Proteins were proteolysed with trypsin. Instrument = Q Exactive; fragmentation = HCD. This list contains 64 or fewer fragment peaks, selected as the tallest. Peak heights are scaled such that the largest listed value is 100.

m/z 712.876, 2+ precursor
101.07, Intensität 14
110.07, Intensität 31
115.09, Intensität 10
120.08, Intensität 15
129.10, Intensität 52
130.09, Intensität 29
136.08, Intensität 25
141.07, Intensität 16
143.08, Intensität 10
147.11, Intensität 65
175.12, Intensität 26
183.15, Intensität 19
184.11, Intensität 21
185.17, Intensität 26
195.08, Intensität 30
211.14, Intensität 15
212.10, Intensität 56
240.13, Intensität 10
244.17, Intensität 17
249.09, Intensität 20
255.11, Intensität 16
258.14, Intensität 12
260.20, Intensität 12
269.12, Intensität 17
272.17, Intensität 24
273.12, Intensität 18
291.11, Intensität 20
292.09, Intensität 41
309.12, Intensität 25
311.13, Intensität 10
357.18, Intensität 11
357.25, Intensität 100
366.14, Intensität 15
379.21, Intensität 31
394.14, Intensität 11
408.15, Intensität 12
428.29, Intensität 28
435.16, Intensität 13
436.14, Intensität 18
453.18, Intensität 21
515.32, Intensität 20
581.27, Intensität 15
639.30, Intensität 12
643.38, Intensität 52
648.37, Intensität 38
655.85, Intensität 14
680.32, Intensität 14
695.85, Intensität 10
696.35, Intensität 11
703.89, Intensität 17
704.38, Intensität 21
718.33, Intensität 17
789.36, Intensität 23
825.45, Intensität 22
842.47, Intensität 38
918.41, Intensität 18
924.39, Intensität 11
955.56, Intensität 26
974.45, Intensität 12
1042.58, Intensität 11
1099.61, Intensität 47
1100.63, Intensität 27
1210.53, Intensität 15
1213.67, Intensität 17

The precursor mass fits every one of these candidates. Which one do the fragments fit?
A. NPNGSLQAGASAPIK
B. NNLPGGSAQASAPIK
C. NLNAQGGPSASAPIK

A - NPNGSLQAGASAPIK.

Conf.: 99%
Assignments: imm(Q) at 101.07, y1-H2O at 129.10, y1-NH3 at 130.09, y1 at 147.11, internal PI-CO at 183.15, a2 at 184.11, b2-NH3 at 195.08, internal PI at 211.14, b2 at 212.10, internal GSL-H2O at 240.13, internal GSL at 258.14, y2 at 260.20, internal PNG at 269.12, b3-NH3 at 309.12, y3 at 357.25, b4-NH3 at 366.14, y4 at 428.29, b5-NH3 at 453.18, y5 at 515.32, y7 at 643.38, y14²⁺ at 655.85, y9-NH3 at 825.45, y9 at 842.47, y10 at 955.56, y11 at 1042.58, y12 at 1099.61